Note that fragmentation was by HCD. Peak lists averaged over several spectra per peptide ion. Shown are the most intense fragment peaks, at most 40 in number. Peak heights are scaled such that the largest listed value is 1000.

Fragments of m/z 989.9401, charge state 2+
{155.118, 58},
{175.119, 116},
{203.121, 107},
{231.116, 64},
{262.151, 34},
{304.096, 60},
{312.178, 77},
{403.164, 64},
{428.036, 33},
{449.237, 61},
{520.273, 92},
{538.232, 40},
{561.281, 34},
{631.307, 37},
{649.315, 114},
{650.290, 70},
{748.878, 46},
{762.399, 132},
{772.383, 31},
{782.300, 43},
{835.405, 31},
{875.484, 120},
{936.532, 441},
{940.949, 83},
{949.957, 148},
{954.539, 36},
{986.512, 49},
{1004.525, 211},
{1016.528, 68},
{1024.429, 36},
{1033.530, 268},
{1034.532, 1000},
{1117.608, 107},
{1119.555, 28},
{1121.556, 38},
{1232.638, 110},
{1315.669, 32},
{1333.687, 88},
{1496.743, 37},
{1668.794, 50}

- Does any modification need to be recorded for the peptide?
  Yes, the peptide has phosphorylation on Y5.

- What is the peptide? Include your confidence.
  VMGDY(ph)TDIEIIEAHHR
Probability: 0.85
Close rivals: VMGDYT(ph)DIEIIEAHHR 0.10
Too few site-determining ions to place the modification firmly.

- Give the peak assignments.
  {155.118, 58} n/a,
{175.119, 116} y1+,
{203.121, 107} a2+,
{231.116, 64} b2+,
{262.151, 34} n/a,
{304.096, 60} int MGD,
{312.178, 77} y2+,
{403.164, 64} b4+,
{428.036, 33} n/a,
{449.237, 61} y3+,
{520.273, 92} y4+,
{538.232, 40} n/a,
{561.281, 34} n/a,
{631.307, 37} y5-H2O+,
{649.315, 114} y5+,
{650.290, 70} n/a,
{748.878, 46} n/a,
{762.399, 132} y6+,
{772.383, 31} n/a,
{782.300, 43} n/a,
{835.405, 31} n/a,
{875.484, 120} y7+,
{936.532, 441} n/a,
{940.949, 83} parent-H3PO4++,
{949.957, 148} n/a,
{954.539, 36} n/a,
{986.512, 49} y8-H2O+,
{1004.525, 211} y8+,
{1016.528, 68} n/a,
{1024.429, 36} n/a,
{1033.530, 268} n/a,
{1034.532, 1000} n/a,
{1117.608, 107} y9+,
{1119.555, 28} n/a,
{1121.556, 38} n/a,
{1232.638, 110} y10+,
{1315.669, 32} y11-H2O+,
{1333.687, 88} y11+,
{1496.743, 37} n/a,
{1668.794, 50} n/a

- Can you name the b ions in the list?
  b2 and b4.

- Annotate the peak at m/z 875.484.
  That peak, m/z 875.484, is y7+: the last 7 residues (IIEAHHR), charge 1+.

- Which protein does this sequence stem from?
  4-hydroxy-tetrahydrodipicolinate reductase (dapB, P04036), residues 146 to 161.